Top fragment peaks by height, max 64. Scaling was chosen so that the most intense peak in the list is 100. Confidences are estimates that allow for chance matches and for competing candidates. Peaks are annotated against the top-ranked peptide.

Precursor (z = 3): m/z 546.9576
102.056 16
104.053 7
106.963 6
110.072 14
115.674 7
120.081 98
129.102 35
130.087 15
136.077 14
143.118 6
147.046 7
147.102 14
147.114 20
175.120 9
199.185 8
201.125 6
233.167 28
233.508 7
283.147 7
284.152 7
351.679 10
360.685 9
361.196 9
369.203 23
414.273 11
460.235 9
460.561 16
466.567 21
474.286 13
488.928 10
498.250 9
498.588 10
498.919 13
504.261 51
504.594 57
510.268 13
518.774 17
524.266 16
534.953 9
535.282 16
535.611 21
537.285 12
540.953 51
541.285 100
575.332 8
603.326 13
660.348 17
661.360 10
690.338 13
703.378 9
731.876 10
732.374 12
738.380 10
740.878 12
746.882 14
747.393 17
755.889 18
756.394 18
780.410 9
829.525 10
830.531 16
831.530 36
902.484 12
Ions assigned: no assignments
Sequences that fit: unknown

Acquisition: The sample under study is from Saccharomyces cerevisiae. Percoll-gradient purified mitochondria from YPGlyA-grown cells, guanidine lysis, acetone precipitation, tryptic digestion; Evosep One with Orbitrap Exploris 480, DDA positive mode; searches include phosphoadenosine (HKSTY) and phosphorylation variable modifications. Proteins were digested with trypsin. Fragment ions were generated by HCD.